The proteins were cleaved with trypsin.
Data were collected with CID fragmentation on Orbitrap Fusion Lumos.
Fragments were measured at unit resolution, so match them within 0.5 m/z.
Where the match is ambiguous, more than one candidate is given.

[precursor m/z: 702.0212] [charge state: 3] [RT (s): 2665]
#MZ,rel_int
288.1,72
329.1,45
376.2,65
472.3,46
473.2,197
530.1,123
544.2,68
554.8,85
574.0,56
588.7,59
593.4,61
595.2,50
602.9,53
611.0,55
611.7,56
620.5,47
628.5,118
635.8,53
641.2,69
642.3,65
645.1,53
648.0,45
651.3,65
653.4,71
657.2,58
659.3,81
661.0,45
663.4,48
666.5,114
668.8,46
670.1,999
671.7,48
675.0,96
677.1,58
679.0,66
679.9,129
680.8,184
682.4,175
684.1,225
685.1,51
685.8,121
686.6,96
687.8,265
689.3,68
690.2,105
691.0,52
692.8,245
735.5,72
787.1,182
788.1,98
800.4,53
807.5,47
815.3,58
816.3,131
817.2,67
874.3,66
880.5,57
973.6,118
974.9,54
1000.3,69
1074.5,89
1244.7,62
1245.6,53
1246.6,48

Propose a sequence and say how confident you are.
[TMT6plex]-QM[Oxidation]PNVNASWDGEGPK[TMT6plex]
Probability correct: 0.99
Could also be: none in contention

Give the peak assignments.
y2 473.2; b13++ 816.3; y3 530.1; b10-H2O++ or y11-H2O++ 685.8; b9-H2O++ 628.5; y4 659.3; y4-H2O 641.2; b7 1000.3; y1 376.2; b5 815.3; y13++ 800.4

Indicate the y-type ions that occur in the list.
y1, y2, y3, y4 and y13.

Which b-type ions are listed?
b5, b7 and b13.